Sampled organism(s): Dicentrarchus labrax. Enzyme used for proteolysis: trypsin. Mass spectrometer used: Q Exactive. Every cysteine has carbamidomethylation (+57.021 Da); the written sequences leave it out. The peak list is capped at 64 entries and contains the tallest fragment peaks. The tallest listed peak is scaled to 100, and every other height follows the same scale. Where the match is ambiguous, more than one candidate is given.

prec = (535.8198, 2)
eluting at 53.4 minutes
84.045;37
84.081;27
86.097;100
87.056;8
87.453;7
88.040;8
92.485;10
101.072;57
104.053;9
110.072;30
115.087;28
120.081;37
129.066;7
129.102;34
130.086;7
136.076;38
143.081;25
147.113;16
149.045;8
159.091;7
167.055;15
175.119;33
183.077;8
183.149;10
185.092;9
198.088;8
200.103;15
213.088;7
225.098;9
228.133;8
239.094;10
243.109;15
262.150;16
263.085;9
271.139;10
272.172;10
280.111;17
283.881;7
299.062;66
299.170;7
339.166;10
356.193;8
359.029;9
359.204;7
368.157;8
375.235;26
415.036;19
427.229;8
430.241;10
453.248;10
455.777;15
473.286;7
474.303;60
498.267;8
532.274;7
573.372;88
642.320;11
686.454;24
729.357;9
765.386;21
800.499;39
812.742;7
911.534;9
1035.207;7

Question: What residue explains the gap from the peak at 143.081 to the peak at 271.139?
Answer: The distance between the peaks is 128.058, which fits the residue mass of glutamine (Q), 128.059.

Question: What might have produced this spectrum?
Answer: AAQNLVVLSR, 99%

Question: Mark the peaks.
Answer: 86.097 immonium L/I, 573.372 y5, 474.303 y4, 101.072 immonium Q, 800.499 y7, 84.045 immonium Q-NH3, 175.119 y1, 115.087 a2, 375.235 y3, 143.081 b2, 686.454 y6, 262.150 y2, 200.103 internal-AQ, 243.109 internal-QN, 455.777 y8-H2O++, 271.139 b3, 911.534 y8-NH3, 368.157 b4-NH3, 427.229 internal-AQNL, 228.133 internal-NL, 498.267 b5, 87.056 immonium N, 356.193 internal-QNL

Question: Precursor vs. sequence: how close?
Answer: The calculated m/z equals 535.8195; accordingly, the error equals +0.6 ppm.

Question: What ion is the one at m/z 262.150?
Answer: m/z 262.150 corresponds to y2, i.e. the last 2 residues (SR), charge 1+.

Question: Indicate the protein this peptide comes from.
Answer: Unc-45 myosin chaperone A (unc45a, A0A8C4F2L0), residues 200 to 209.

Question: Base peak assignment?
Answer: At m/z 86.097 the ion is immonium L/I, which denotes the immonium ion of leucine or isoleucine.